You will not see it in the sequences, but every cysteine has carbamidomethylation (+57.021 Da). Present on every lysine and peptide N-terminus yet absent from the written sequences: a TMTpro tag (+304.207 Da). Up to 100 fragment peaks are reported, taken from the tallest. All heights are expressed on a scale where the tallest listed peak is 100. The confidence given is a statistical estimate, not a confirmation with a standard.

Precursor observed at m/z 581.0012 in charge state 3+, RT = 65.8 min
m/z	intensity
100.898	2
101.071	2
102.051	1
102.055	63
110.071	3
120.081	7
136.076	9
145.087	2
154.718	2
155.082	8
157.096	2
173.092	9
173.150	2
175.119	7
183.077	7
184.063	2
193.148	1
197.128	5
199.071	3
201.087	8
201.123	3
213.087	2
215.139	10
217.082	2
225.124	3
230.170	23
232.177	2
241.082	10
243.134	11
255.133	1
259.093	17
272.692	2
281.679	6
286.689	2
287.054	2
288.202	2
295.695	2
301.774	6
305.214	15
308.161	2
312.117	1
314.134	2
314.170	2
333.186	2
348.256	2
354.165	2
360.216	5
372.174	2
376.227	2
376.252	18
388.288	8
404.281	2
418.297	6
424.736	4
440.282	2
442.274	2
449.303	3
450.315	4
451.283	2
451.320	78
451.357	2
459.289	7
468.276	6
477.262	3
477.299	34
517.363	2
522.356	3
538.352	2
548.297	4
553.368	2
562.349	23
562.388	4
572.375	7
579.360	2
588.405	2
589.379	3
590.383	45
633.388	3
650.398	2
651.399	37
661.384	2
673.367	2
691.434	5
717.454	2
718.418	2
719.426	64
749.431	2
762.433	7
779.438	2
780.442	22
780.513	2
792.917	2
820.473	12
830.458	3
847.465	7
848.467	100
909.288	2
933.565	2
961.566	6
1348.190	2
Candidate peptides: {"ATIEEIEAEK": 0.99}
Monoisotopic mass: 1739.9802 Da | Precursor error: +0.9 ppm | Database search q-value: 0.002 | Neutral mass: 1739.982 Da | Peptide ends: one end was not made by the enzyme | Order taken from the database: A8-E9
Peaks accounted for: 102.055 immonium E, 173.092 int. EA-CO, 183.077 int. EA-H2O, 197.128 int. TI-H2O, 201.087 int. EA, 215.139 int. TI, 225.124 int. IE-H2O, 241.082 int. EE-H2O, 243.134 int. IE, 259.093 int. EE, 281.679 y(2)-H2O^2+, 305.214 tag ion, 314.170 int. IEA, 348.256 a(1), 354.165 int. IEE-H2O, 372.174 int. IEE, 376.252 b(1), 449.303 a(2), 451.320 y(1), 459.289 b(2)-H2O, 477.299 b(2), 562.349 y(2)-H2O, 562.388 a(3), 572.375 b(3)-H2O, 590.383 b(3), 633.388 y(3)-H2O, 651.399 y(3), 691.434 a(4), 719.426 b(4), 762.433 y(4)-H2O, 780.442 y(4), 820.473 a(5), 830.458 b(5)-H2O, 848.467 b(5)

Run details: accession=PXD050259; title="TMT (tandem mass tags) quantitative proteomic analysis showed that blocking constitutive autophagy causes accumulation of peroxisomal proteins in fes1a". The material is from Arabidopsis thaliana. Sample conditions: material: seedlings; medium: MS solid medium. Peptides were generated by digestion with trypsin. Fragment spectra were generated by HCD and measured on Q Exactive HF.